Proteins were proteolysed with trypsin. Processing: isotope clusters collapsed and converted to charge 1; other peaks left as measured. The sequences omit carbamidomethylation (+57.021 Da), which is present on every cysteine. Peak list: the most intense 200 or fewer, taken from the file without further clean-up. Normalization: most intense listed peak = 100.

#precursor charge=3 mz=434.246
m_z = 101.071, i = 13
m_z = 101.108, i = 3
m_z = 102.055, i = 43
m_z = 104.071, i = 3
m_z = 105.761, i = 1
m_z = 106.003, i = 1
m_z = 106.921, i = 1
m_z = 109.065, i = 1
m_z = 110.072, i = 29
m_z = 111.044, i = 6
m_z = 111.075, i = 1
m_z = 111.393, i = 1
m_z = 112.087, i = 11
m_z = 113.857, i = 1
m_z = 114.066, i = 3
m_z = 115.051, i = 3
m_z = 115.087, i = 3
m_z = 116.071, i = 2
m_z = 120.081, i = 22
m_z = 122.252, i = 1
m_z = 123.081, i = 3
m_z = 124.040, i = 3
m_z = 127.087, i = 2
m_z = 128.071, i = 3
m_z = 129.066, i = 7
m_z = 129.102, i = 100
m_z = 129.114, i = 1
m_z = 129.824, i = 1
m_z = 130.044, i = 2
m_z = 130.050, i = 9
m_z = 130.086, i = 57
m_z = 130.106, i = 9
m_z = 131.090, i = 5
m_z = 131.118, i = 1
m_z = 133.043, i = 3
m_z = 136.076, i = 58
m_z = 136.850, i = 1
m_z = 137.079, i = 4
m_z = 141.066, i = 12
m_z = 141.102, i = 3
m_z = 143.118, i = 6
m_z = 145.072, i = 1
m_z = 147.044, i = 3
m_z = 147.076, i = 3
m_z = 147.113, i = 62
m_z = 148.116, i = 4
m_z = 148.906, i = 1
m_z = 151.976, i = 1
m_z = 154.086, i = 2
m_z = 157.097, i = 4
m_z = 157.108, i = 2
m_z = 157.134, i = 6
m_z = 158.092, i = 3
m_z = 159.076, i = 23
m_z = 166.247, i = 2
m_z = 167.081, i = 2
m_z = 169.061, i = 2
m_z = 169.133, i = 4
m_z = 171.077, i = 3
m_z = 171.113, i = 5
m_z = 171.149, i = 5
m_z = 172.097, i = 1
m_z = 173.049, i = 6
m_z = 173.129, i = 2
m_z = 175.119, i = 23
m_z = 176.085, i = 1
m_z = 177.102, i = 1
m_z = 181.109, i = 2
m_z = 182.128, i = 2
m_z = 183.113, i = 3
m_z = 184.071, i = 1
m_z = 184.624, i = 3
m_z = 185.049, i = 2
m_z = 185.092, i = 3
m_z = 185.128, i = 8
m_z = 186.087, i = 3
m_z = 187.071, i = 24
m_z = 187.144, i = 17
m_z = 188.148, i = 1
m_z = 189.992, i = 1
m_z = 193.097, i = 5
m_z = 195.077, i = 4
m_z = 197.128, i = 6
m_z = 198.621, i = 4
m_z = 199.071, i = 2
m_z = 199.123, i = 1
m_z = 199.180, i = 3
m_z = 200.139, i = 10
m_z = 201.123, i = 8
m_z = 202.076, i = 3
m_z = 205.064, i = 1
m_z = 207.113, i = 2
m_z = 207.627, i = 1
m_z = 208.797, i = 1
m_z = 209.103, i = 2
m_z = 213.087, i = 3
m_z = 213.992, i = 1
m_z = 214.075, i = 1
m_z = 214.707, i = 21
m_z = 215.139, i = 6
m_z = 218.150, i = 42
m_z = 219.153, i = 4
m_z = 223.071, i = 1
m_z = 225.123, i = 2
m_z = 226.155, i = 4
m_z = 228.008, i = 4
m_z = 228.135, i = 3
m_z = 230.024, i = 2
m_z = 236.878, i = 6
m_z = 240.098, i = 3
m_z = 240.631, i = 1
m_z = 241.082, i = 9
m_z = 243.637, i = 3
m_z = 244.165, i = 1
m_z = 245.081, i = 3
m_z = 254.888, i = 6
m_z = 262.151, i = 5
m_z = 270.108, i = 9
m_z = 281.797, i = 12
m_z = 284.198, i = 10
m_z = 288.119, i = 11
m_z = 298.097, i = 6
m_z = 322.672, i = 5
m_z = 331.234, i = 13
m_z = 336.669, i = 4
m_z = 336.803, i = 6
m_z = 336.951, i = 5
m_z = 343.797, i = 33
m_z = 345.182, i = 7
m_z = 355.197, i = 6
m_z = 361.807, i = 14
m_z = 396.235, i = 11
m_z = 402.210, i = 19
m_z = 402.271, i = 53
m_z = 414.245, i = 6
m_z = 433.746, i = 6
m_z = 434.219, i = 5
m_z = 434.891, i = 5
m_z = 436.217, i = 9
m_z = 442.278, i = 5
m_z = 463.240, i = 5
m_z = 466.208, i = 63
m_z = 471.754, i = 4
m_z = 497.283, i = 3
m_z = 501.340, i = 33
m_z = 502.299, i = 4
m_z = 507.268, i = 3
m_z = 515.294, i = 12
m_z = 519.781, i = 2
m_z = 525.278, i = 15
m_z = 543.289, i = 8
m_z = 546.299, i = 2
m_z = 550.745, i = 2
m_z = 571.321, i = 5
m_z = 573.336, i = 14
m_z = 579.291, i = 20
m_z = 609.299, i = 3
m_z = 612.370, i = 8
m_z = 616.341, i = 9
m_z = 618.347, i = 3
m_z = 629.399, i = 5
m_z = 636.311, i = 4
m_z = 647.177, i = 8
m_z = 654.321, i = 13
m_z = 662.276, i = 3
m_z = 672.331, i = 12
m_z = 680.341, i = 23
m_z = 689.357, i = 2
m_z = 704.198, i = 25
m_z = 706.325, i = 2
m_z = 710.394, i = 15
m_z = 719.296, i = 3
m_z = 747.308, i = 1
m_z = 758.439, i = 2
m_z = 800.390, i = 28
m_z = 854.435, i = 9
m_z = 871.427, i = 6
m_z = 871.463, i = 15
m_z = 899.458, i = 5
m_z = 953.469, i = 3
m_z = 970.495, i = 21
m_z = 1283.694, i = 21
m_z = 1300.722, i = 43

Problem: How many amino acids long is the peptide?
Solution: It contains 11 residues.

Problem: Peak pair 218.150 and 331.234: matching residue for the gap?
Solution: It works out to 113.084, which fits leucine or isoleucine (L/I) (residue mass 113.084).

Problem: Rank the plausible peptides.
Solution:
1) RKEEEQVALAK	almost certain, 99%

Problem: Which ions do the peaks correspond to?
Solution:
  147.113 y1
  218.150 y2
  331.234 y3
  402.271 y4
  501.340 y5
  629.399 y6
  758.439 y7
  414.245 b3
  207.627 b3^2
  543.289 b4
  672.331 b5
  336.669 b5^2
  800.390 b6
  899.458 b7
  970.495 b8
  129.102 y1-H2O
  130.086 y1-NH3
  200.139 y2-H2O
  201.123 y2-NH3
  612.370 y6-NH3
  396.235 b3-H2O
  198.621 b3-H2O^2
  525.278 b4-H2O
  654.321 b5-H2O
  953.469 b8-NH3
  129.114 a1
  515.294 a4
  871.463 a7
  1300.722 precursor
  284.198 int. VAL
  101.071 immonium Q
  101.108 immonium K
  102.055 immonium E
  112.087 immonium R-NH3
  131.090 y1-NH3+i
  148.116 y1+i
  199.123 b3-H2O^2+i
  219.153 y2+i

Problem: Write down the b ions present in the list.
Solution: b3, b4, b5, b6, b7 and b8.